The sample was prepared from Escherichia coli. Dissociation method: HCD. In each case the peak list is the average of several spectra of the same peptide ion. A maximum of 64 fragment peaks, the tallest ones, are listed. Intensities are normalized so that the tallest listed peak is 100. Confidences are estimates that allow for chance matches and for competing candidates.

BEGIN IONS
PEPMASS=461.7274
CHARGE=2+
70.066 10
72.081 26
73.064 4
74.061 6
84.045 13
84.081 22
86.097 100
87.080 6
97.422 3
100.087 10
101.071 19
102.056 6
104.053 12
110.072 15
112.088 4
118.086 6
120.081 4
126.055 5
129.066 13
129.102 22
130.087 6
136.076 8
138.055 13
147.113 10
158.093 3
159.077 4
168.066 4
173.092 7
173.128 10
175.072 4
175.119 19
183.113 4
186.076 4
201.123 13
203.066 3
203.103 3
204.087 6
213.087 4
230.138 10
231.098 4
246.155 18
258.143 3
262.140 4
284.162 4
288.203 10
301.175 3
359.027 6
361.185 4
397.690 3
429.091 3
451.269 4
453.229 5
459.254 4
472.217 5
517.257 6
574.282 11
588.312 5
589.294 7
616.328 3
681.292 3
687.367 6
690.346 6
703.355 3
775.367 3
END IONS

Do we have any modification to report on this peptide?
Yes; dioxidation on I1.

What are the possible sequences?
I[Dioxidation]STEVDAR (almost certain)

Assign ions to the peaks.
y(1) (175.119) | y(2) (246.155) | y(3) (361.185) | y(5) (589.294) | y(6) (690.346) | y(1)-NH3 (158.093) | a(1) (118.086) | V immonium (72.081) | T immonium (74.061) | E-H2O immonium (84.045) | L/I immonium (86.097) | E immonium (102.056) | R-NH3 immonium (112.088)

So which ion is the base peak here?
The peak at m/z 86.097 is L/I immonium: the immonium ion of leucine or isoleucine.

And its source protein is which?
Transaldolase B (talB, P0A870), residues 93 to 100.

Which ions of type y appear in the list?
y1, y2, y3, y5 and y6.